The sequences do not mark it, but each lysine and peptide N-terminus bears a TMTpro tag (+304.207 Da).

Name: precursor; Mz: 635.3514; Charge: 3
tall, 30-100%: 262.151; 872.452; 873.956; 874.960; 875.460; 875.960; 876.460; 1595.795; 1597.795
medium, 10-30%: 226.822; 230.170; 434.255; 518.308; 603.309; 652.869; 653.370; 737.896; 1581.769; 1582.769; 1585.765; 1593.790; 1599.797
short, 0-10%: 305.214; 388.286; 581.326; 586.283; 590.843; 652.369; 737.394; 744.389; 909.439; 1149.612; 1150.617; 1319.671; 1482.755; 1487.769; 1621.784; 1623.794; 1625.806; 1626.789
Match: EKEGQSFLDSR
Estimated probability: 90%
Other possibilities: none found
Modifications: only the fixed ones
Calculated mass: 1903.0296 Da
Matched intensity: 15%
Backbone bonds with an ion: 4 of 10
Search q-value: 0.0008
Source protein: TolB protein (Bd0632, Q6MQ52)
Protein positions: 341-351
Taxon: Bdellovibrio bacteriovorus
Measured neutral mass: 1903.032 Da
Annotation: y2 = 262.15, b1 = 434.26, b4-NH3^2 = 518.31, tag ion = 305.21, y8 = 909.44, b5^2 = 590.84

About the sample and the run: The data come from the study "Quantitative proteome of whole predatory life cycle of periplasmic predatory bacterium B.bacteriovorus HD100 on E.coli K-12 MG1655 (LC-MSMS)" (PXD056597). Taxon: Bdellovibrio bacteriovorus HD100. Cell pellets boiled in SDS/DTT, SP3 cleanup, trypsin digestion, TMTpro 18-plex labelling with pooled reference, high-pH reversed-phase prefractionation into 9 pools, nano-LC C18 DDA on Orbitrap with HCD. Protease used: trypsin. Run on Orbitrap Fusion Lumos.